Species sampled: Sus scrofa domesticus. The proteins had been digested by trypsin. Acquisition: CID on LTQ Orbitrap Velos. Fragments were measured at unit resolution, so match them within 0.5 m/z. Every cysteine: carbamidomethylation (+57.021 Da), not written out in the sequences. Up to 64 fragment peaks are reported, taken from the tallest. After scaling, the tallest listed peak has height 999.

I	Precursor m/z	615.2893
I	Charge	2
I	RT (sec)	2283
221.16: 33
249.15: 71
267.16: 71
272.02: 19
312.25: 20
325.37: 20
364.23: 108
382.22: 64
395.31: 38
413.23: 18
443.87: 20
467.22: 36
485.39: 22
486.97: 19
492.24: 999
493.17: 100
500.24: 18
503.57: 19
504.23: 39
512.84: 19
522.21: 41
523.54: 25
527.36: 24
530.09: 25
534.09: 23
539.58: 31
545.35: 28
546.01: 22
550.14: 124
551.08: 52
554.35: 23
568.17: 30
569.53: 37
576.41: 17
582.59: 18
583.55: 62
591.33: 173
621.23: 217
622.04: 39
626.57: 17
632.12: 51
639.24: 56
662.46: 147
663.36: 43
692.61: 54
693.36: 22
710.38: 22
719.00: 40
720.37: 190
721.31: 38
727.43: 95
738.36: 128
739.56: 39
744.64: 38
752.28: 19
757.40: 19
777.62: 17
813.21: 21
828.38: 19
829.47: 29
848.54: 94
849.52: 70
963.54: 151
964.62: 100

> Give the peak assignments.
395.31: y3; 492.24: y4; 591.33: y5; 662.46: y6; 848.54: y7; 963.54: y8; 267.16: b2; 382.22: b3; 568.17: b4; 639.24: b5; 738.36: b6; 249.15: b2-H2O; 364.23: b3-H2O; 550.14: b4-H2O; 621.23: b5-H2O; 720.37: b6-H2O; 710.38: a6; 493.17: y4 iso1; 551.08: b4-H2O iso1; 622.04: b5-H2O iso1; 663.36: y6 iso1; 721.31: b6-H2O iso1; 739.56: b6 iso1; 964.62: y8 iso1

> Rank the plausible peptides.
EHDWAVPYGR
Conf.: 99%

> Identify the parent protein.
Amine oxidase (IL4I1, A0A8D0TQD1), residues 480 to 489.

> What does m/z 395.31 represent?
The peak at m/z 395.31 is y3: the last 3 residues (YGR), charge 1+.

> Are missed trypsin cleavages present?
No.

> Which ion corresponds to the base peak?
The ion y4 accounts for m/z 492.24: the last 4 residues (PYGR), charge 1+.